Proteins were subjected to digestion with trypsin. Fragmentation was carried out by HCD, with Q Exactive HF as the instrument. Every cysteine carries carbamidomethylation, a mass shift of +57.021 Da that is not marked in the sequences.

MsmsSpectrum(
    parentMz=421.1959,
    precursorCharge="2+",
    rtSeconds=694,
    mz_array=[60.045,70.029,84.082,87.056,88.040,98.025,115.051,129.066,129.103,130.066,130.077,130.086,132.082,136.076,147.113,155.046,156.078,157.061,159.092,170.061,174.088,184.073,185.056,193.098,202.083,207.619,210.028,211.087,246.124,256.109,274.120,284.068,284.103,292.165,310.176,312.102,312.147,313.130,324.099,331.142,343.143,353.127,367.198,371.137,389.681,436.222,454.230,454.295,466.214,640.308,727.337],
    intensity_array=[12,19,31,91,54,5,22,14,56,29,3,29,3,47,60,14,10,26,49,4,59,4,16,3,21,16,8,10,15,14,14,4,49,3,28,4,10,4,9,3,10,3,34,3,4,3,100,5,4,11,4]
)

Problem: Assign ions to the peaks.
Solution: 147.113 -> y1 | 310.176 -> y2 | 367.198 -> y3 | 454.230 -> y4 | 640.308 -> y5 | 727.337 -> y6 | 202.083 -> b2 | 129.103 -> y1-H2O | 130.086 -> y1-NH3 | 292.165 -> y2-H2O | 436.222 -> y4-H2O | 312.147 -> y5-NH3^2 | 184.073 -> b2-H2O | 185.056 -> b2-NH3 | 371.137 -> b3-NH3 | 87.056 -> a1 | 174.088 -> a2 | 246.124 -> int SW-CO | 256.109 -> int SW-H2O | 274.120 -> int SW | 313.130 -> int WSG-H2O | 331.142 -> int WSG | 60.045 -> Imm-S | 84.082 -> Imm-K-NH3 | 136.076 -> Imm-Y | 159.092 -> Imm-W

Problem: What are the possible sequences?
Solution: NSWSGYK
Conf.: near certain
Other candidates: none found

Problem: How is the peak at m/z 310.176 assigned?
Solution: m/z 310.176 is labelled y2, which refers to the last 2 residues (YK), charge 1+.

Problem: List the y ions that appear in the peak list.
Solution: y1, y2, y3, y4, y5 and y6.

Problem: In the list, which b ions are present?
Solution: b2.

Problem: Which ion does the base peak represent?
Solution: It is y4 at m/z 454.230: the last 4 residues (SGYK), charge 1+.